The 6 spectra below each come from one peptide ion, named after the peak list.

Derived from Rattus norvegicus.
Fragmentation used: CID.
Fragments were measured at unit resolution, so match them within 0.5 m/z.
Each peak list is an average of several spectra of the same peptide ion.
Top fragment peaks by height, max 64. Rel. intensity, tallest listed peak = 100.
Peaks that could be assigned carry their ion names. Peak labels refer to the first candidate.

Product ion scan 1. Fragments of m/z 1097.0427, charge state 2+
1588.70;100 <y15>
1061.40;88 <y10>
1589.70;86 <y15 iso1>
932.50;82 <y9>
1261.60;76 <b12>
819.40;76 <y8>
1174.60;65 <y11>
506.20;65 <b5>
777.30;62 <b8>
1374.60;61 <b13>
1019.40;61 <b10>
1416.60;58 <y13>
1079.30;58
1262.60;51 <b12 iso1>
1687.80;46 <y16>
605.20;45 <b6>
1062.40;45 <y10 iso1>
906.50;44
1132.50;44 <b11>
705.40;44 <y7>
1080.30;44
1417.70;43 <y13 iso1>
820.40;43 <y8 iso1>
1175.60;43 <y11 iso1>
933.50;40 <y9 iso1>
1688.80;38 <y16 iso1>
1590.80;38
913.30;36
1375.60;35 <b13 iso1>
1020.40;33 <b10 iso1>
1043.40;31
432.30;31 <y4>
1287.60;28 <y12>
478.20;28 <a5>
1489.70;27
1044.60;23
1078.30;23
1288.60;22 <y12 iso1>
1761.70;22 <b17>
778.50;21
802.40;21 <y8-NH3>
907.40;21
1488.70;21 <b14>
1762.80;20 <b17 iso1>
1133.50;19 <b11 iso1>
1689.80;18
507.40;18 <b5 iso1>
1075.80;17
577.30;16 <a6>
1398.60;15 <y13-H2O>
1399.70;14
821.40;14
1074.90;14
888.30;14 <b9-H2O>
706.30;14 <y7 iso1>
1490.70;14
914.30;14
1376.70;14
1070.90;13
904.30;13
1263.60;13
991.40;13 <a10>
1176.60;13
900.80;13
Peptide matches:
1. Q[Gln->pyro-Glu]GSLHVGDEILEINGTDVTGR | 99%
Explained intensity: 76% | Cleavages seen: 10 of 20 | Stretches of unproven order: Q1-H5, G7-D8, G15-D17, V18-R21

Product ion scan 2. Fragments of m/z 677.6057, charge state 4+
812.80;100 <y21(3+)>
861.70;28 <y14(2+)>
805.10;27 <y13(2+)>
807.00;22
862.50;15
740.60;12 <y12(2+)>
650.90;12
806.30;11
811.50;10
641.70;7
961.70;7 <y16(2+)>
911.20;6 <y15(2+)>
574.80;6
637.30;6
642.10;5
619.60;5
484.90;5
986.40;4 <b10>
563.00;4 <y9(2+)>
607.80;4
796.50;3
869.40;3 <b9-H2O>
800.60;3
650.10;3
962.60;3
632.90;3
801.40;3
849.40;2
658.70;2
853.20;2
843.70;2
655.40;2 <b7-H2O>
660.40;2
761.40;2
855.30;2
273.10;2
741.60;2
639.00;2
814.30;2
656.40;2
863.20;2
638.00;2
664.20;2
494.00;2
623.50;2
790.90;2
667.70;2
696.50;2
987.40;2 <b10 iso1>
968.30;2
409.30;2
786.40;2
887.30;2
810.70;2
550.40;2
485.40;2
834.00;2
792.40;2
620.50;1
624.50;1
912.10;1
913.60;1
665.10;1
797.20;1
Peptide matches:
1. SGQPTTTLTVLENQIEEISTRPHR | 90%
Explained intensity: 51% | Cleavages seen: 7 of 23 | Stretches of unproven order: S1-Q3, P4-L8, N13-I15, E16-R24

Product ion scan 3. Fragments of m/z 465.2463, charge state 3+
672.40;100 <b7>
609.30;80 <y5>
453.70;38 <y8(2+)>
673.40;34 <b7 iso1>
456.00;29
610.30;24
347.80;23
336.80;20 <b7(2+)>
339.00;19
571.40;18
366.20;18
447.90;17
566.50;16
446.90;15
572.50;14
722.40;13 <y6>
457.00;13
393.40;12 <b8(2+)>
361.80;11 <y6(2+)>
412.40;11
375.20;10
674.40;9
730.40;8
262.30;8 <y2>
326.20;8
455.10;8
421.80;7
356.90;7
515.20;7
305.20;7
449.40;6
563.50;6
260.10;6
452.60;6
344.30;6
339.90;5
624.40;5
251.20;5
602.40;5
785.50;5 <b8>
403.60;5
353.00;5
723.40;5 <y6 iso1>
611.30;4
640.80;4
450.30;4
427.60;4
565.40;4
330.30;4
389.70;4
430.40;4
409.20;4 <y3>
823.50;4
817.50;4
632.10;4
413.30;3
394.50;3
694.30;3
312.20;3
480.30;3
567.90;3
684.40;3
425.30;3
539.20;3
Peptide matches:
1. SSLLSALLAEM[Oxidation]DK | 98%
Explained intensity: 44% | Cleavages seen: 5 of 12 | Protein's organism: Rattus norvegicus | Stretches of unproven order: S1-S5, A6-L7, A9-E10, D12-K13

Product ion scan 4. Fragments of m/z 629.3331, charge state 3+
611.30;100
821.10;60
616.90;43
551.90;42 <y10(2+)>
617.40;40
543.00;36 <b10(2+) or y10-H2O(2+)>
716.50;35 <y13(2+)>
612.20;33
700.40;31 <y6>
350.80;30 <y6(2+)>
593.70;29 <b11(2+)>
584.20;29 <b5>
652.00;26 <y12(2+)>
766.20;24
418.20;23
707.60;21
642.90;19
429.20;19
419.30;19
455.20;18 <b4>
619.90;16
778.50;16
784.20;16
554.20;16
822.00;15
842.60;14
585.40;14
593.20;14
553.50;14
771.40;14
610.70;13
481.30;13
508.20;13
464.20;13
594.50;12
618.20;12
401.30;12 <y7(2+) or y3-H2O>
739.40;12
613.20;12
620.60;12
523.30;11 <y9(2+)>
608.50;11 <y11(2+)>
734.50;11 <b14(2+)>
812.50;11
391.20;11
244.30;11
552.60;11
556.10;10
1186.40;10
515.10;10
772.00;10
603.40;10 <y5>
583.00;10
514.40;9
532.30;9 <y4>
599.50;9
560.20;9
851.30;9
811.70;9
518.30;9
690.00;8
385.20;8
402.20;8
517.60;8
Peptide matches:
1. Q[Gln->pyro-Glu]PFVESLGPFTPAIFPR | 99%
Explained intensity: 29% | Cleavages seen: 9 of 16 | Protein's organism: Rattus norvegicus | Stretches of unproven order: Q1-V4, P9-T11, F15-R17

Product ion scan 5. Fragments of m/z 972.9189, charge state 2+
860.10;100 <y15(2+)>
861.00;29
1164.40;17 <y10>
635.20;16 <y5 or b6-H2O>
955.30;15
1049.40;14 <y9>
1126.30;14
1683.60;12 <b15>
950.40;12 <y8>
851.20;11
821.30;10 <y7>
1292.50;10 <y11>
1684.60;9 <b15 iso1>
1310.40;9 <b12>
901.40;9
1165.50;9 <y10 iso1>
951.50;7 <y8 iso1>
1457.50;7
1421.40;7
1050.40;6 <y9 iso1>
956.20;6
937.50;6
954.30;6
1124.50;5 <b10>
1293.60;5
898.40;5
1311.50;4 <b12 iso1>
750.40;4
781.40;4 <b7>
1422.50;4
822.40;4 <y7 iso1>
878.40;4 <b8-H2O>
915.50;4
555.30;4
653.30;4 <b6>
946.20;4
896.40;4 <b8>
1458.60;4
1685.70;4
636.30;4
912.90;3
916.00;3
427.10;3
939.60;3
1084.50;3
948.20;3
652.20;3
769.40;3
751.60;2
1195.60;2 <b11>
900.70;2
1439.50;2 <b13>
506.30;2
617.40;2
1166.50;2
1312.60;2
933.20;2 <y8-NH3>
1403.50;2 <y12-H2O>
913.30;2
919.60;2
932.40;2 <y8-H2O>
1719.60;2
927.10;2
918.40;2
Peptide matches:
1. PEPAEEKDVEADEEDSR | 99%
Explained intensity: 58% | Cleavages seen: 10 of 16 | Stretches of unproven order: P1-E2, P3-E6, E14-D15, S16-R17

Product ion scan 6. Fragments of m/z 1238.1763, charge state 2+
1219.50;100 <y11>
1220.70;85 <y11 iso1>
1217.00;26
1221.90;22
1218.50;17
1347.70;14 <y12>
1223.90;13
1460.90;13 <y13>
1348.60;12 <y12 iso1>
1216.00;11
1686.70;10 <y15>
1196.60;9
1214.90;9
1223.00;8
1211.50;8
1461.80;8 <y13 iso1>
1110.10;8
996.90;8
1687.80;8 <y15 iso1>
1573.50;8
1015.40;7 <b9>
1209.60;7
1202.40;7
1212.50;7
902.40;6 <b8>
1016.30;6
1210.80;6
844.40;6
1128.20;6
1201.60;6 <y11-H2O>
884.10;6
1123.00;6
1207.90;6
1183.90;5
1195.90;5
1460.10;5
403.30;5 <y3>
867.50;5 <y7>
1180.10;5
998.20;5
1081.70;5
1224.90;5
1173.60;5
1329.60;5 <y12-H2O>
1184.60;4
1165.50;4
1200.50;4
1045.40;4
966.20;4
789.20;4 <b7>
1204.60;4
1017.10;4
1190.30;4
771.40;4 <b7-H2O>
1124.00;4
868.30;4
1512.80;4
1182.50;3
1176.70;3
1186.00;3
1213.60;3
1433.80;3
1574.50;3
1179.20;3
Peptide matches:
1. SQVETEDLILKPGVVHVIDIDR | 90%
Explained intensity: 48% | Cleavages seen: 7 of 21 | Protein's organism: Rattus norvegicus | Stretches of unproven order: S1-D7, P12-V15, H16-D19, I20-R22